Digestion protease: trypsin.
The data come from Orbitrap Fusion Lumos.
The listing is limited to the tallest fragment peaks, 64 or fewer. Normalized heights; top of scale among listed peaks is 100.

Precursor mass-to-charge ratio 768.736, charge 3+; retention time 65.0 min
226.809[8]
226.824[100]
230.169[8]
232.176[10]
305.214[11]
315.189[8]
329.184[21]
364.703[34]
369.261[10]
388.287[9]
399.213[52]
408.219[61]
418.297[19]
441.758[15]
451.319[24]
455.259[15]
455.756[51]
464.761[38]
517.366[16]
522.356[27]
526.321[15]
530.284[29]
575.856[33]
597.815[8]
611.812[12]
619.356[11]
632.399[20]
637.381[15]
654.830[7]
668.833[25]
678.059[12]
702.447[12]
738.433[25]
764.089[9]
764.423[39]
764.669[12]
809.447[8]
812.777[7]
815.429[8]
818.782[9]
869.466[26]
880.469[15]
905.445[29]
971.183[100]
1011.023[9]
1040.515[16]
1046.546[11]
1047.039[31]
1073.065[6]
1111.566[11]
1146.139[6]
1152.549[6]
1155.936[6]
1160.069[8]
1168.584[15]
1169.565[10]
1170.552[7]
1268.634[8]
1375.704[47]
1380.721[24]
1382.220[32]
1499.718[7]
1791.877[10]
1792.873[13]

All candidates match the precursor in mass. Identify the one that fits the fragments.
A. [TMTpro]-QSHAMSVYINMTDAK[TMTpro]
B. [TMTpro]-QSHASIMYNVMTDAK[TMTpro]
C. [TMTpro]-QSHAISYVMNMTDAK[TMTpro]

B, that is, [TMTpro]-QSHASIMYNVMTDAK[TMTpro]. Matches among the b and y ions: 7 for A, 13 for B and 8 for C.

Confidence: very strong
Assigned peaks:
mz,ion
305.214,cleaved tag
329.184,b3++
364.703,b4++
399.213,b5-H2O++
408.219,b5++
451.319,y1+
455.756,b6-H2O++
464.761,b6++
522.356,y2+
530.284,b7++
611.812,b8++
637.381,y3+
668.833,b9++
738.433,y4+
815.429,b5+
869.466,y5+